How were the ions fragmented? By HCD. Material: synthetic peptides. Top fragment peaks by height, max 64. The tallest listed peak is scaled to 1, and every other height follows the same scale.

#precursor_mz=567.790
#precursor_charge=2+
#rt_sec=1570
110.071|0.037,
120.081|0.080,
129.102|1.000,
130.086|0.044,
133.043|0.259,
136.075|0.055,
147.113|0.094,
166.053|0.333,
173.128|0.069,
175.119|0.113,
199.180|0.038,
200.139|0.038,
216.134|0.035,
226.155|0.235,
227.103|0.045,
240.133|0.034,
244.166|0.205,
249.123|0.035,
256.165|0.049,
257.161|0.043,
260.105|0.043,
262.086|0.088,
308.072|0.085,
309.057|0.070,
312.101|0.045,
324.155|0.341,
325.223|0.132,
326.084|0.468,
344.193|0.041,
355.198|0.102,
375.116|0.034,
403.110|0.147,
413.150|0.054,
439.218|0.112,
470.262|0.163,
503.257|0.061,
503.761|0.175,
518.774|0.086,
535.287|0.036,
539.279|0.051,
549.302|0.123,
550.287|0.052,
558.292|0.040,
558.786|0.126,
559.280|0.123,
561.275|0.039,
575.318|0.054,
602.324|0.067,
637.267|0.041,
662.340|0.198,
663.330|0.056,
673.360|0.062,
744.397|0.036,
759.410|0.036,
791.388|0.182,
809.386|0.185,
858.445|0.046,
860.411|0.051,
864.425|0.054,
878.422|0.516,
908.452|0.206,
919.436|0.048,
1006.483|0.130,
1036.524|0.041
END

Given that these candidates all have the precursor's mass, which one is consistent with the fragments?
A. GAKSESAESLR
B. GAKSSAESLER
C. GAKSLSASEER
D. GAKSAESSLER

Final answer: A, GAKSESAESLR. How many b and y ions match? 9 for A, 7 for B, 7 for C and 7 for D.

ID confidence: 99%
Annotated peaks: 175.119: y1+; 240.133: b3-NH3+; 257.161: b3+; 344.193: b4+; 503.761: y9++; 539.279: y10++; 558.292: y5-NH3+; 558.786: precursor-H2O++; 559.280: precursor-NH3++; 575.318: y5+; 662.340: y6+; 791.388: y7+; 860.411: y8-H2O+; 878.422: y8+